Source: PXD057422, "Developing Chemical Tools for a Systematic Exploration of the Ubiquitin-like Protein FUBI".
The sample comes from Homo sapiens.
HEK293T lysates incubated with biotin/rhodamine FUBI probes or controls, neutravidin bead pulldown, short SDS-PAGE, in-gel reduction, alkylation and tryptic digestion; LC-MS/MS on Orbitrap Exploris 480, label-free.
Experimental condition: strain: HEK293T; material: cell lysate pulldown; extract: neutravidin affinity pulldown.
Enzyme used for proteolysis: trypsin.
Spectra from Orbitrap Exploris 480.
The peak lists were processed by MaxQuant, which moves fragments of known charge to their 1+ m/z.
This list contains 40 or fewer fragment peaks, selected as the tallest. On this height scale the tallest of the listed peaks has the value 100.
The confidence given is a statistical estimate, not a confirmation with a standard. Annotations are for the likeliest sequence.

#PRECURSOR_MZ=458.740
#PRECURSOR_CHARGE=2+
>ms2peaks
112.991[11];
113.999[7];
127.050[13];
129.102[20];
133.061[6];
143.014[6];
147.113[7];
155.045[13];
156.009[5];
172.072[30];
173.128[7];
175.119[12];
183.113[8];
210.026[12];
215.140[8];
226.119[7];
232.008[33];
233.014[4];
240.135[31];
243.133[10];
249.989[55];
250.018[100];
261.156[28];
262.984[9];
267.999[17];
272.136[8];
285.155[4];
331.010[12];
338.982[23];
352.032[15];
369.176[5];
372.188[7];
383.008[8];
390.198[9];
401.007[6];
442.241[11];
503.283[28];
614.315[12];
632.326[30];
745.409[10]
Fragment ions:
- y1 +K, 147.113
- y2 +N, 261.156
- y3 +E, 390.198
- y4 +L, 503.283
- y5 +E, 632.326
- y6 +I, 745.409
- b2 +GN, 172.072
- b3 +I, 285.155
- y1-H2O, 129.102
- y3-H2O, 372.188
- y5-H2O, 614.315
- b2-NH3, 155.045
Putative peptide: GNIELENK
Conf.: high
Competing matches: nothing close
Theoretical neutral mass: 915.4662 Da
Matched intensity: 31%
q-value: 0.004
Source protein: Ubiquitin carboxyl-terminal hydrolase 16 (USP16, Q9Y5T5)
Residues: 155-162
Protein's organism: Homo sapiens
Order not shown by the fragments: G1-N2